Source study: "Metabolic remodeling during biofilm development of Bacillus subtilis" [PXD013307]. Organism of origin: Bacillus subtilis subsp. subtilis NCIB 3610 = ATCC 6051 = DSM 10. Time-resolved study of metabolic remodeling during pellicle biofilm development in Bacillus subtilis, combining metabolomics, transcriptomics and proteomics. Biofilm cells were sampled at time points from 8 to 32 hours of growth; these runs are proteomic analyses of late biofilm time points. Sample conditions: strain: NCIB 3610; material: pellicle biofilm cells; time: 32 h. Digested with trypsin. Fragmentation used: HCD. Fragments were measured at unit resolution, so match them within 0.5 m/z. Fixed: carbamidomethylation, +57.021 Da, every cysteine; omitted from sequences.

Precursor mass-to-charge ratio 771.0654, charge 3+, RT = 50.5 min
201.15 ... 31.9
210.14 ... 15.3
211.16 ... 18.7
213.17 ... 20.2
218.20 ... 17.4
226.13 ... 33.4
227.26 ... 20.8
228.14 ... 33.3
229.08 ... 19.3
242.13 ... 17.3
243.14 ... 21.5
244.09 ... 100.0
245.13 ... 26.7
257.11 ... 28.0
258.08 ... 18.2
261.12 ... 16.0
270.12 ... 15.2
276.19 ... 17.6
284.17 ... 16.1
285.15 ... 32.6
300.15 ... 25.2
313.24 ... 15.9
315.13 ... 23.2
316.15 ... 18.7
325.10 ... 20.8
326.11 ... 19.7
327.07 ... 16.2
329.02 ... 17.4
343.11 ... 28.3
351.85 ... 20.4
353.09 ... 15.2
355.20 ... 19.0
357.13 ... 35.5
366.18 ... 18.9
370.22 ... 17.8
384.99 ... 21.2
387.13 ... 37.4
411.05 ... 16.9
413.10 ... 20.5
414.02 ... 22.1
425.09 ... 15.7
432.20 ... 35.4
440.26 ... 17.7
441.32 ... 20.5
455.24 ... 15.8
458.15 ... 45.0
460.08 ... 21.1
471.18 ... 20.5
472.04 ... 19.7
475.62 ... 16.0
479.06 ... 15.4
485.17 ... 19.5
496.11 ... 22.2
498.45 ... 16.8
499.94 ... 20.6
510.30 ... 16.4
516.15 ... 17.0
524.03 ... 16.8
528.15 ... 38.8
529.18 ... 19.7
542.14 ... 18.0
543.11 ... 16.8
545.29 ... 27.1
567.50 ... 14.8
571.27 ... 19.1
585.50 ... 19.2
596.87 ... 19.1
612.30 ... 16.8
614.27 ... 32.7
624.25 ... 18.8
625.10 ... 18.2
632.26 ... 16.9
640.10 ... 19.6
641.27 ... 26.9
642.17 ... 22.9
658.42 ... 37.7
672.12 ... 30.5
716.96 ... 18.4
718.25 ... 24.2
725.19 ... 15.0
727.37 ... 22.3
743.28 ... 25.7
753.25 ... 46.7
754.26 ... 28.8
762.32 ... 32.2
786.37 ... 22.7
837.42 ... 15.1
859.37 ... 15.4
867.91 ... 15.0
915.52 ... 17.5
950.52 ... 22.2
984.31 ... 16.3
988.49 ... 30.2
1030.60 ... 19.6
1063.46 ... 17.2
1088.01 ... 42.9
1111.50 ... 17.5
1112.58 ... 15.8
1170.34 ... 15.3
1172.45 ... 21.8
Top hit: NLEGQVQVQDIVESANETIPK
Chance of being right: 0.99
Modifications: none; Molecular formula: C98H163N27O37; Monoisotopic mass: 2310.1703 Da; Explained intensity: 19%; Bond coverage: 9 of 20; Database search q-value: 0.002; Source protein: Trifunctional nucleotide phosphoesterase protein YfkN (yfkN, O34313); Position in protein: 215-235; Species: Bacillus subtilis
Annotated peaks: 226.13 = y2-H2O, 228.14 = b2, 244.09 = y2, 357.13 = b3 or y3, 440.26 = y4-H2O, 458.15 = y4, 542.14 = b5, 624.25 = b6-NH3, 641.27 = b6, 658.42 = y12++, 859.37 = y8, 988.49 = y9, 1111.50 = b10